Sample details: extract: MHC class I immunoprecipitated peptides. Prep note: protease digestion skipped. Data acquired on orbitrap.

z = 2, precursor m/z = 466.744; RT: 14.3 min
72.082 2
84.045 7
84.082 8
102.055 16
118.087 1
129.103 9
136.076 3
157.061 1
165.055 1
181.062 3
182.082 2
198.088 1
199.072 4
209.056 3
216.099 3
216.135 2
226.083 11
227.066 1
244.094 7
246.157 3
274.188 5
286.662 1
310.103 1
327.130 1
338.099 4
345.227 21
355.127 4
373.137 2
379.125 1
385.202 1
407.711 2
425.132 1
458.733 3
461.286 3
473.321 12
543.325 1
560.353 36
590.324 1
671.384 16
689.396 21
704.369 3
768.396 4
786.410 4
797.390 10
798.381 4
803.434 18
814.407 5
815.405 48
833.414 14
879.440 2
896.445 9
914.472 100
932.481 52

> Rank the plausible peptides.
ENESKARV (0.99)

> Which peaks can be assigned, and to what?
118.087 = y1; 274.188 = y2; 345.227 = y3; 473.321 = y4; 560.353 = y5; 689.396 = y6; 803.434 = y7; 244.094 = b2; 373.137 = b3; 815.405 = b7; 543.325 = y5-NH3; 671.384 = y6-H2O; 786.410 = y7-NH3; 226.083 = b2-H2O; 227.066 = b2-NH3; 355.127 = b3-H2O; 797.390 = b7-H2O; 798.381 = b7-NH3; 102.055 = a1; 216.099 = a2; 932.481 = prec; 216.135 = int SK; 72.082 = imm V; 84.045 = imm E-H2O; 84.082 = imm K-NH3

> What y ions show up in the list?
y1, y2, y3, y4, y5, y6 and y7.

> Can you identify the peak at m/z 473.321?
m/z 473.321 = y4; the last 4 residues (KARV), charge 1+.

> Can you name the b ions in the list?
b2, b3 and b7.

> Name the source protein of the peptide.
Splicing factor 3B subunit 5 (SF3B5, Q9BWJ5), residues 57 to 64.